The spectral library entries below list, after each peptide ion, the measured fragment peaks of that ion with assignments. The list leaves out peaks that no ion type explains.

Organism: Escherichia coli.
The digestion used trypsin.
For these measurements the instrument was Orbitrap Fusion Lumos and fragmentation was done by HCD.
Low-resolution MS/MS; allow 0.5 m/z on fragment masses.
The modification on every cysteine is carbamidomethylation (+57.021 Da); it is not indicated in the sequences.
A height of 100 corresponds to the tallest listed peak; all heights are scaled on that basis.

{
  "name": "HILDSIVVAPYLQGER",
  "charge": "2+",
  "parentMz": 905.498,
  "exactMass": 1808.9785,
  "mz": [136.2,157.1,175.1,223.2,233.2,251.2,346.3,364.3,479.3,548.4,566.3,661.4,862.5,863.5,933.6,934.6,1032.7,1033.6,1131.7,1132.6,1331.8,1332.8,1559.9,1560.9],
  "intensity": [45,48,42,100,15,62,48,21,17,13,20,17,26,13,20,13,23,15,27,19,23,19,23,22],
  "ion": ["immonium Y","y1-H2O","y1","a2","b2-H2O","b2","b3-H2O","b3","b4","b5-H2O","b5","b6-H2O","y7","y7+i","y8","y8+i","y9","y9+i","y10","y10+i","y12","y12+i","y14","y14+i"]
}
Est. probability: 0.99